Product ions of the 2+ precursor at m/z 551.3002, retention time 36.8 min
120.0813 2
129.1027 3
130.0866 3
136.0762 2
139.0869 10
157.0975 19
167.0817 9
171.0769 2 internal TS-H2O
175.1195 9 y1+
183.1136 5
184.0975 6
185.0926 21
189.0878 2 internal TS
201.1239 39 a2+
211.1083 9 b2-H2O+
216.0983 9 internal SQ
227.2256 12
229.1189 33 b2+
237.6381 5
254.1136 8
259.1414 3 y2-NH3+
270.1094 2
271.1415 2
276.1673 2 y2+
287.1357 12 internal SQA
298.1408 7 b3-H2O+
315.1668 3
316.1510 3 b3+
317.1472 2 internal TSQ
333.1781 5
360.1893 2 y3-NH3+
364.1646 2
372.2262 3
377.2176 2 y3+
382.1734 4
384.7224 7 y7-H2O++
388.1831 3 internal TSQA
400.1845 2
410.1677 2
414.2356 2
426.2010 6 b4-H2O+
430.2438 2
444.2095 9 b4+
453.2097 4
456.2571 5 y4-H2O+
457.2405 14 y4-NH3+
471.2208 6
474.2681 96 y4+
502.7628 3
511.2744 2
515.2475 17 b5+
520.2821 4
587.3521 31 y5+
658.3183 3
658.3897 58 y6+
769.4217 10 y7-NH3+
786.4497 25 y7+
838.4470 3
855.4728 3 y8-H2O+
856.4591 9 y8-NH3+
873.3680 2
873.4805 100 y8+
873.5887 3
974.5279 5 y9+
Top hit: (+26)-TTSQAIPTTR - 0.90
Mass error: +3.0 ppm; Bonds covered: 9 of 9; From protein: Eukaryotic translation initiation factor 4E-binding protein 1 (eif4ebp1, Q6PFS8); Taxon: Danio rerio; Measured neutral mass: 1100.586 Da

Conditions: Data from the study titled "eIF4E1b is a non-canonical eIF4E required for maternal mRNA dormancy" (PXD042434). Sample: Danio rerio. Proteolysis was carried out with trypsin. Tandem mass spectra were obtained by HCD.